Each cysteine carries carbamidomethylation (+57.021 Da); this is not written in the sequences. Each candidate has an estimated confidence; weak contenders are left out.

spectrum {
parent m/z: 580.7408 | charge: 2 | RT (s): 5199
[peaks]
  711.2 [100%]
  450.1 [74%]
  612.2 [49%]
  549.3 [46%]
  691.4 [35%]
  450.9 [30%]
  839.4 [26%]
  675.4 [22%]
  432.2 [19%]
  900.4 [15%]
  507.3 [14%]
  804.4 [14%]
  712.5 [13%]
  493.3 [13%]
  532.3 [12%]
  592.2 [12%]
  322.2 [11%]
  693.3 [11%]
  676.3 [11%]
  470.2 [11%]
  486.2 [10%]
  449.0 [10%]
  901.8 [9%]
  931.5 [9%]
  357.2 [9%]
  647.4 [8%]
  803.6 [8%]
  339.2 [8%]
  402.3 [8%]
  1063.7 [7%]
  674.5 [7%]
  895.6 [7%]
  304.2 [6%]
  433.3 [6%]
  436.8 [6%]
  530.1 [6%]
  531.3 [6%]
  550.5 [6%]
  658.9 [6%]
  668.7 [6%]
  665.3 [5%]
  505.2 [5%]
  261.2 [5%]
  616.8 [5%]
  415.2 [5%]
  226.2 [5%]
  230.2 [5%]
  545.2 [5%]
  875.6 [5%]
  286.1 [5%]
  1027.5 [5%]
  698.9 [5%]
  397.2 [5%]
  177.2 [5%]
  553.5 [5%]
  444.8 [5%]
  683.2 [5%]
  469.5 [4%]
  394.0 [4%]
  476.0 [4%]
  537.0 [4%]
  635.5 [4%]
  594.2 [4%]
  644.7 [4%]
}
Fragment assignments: y3 = 322.2, y4 = 450.1, y5 = 549.3, y6 = 712.5, b4 = 449.0, b5 = 612.2, b6 = 711.2, b7 = 839.4, b9 = 1027.5, y3-H2O = 304.2, y5-NH3 = 532.3, b5-H2O = 594.2, b6-H2O = 693.3, a2 = 177.2, y4-H2O or b4-NH3 = 432.2, y5 isotope = 550.5
Top candidate: GFEDYVQSTD - very strong, 99%
Mods: none
Molecular formula: C50H69N11O21
Calculated monoisotopic mass: 1159.4669 Da
Precursor mass error: +0.1 ppm
Explained intensity: 50%
Peptide ends: one end was not made by the enzyme

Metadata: The sample under study is from Schizosaccharomyces pombe OY26. Sample details: strain: oy26; material: whole cell lysate; extract: in-gel digest with GluC. Protein digestion was performed with Glu-C. Recorded with CID fragmentation (instrument: LTQ Orbitrap Elite). Fragment masses are of low resolution, good to about 0.5 m/z.